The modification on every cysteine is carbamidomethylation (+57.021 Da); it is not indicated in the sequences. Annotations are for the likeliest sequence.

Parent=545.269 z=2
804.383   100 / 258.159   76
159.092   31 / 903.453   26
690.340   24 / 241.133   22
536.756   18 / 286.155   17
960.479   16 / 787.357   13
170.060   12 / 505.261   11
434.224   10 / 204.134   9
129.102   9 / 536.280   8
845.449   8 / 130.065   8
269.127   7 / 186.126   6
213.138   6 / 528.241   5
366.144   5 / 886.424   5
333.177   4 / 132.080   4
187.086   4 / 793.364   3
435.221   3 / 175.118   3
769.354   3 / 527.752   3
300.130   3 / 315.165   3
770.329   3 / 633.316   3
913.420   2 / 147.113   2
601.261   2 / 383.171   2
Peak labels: y1-H2O+ at 129.102, y1+ at 147.113, Imm-W at 159.092, y2+ at 204.134, a2+ at 258.159, b2+ at 286.155, int(NGQ) at 300.130, y3-H2O+ at 315.165, y3+ at 333.177, b3-NH3+ at 383.171, y4+ at 434.224, y5+ at 505.261, precursor-NH3++ at 536.756, y6+ at 633.316, y7+ at 690.340, y8-NH3+ at 787.357, y8+ at 804.383, y9-NH3+ at 886.424, y9+ at 903.453
Ranking:
  WVNGQATEGK | 0.99
Monoisotopic mass: 1088.5251 Da | Backbone bonds with an ion: 9 of 9 | Neutral mass: 1088.523 Da

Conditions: Digest: trypsin. Which instrument and fragmentation? LTQ Orbitrap Elite and HCD.